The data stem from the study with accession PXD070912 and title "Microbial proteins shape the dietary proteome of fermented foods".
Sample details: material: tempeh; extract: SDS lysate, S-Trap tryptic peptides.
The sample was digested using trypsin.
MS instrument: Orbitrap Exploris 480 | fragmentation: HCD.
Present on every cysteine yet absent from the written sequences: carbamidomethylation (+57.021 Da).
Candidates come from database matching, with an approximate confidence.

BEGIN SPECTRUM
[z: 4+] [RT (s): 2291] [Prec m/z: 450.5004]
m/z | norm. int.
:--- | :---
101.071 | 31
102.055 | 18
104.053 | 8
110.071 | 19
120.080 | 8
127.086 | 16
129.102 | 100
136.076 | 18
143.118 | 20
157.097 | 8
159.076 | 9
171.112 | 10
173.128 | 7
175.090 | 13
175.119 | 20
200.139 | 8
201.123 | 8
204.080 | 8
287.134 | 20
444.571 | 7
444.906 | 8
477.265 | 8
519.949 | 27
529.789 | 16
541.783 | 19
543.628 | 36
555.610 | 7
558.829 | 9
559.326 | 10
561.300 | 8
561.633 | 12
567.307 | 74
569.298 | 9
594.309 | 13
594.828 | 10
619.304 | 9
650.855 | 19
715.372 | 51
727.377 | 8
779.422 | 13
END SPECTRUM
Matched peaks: 567.31: y14^3 | 715.37: y11^2 | 543.63: y13^3 | 101.07: imm Q | 519.95: y12^3 | 175.12: y1 | 143.12: a2 | 650.86: y10^2 | 102.06: imm E | 529.79: y8^2 | 594.31: y9^2 | 779.42: y12^2 | 171.11: b2 | 200.14: int(AK)
Top hit: VAAKELEQLNREKDR
How sure: confident, 99%
Modified residues: none
Chemical formula: C75H131N25O26
Monoisotopic mass: 1797.9697 Da
Precursor error: +1.5 ppm
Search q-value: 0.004
Precursor neutral mass: 1797.972 Da
Stretches of unproven order: Q8-D14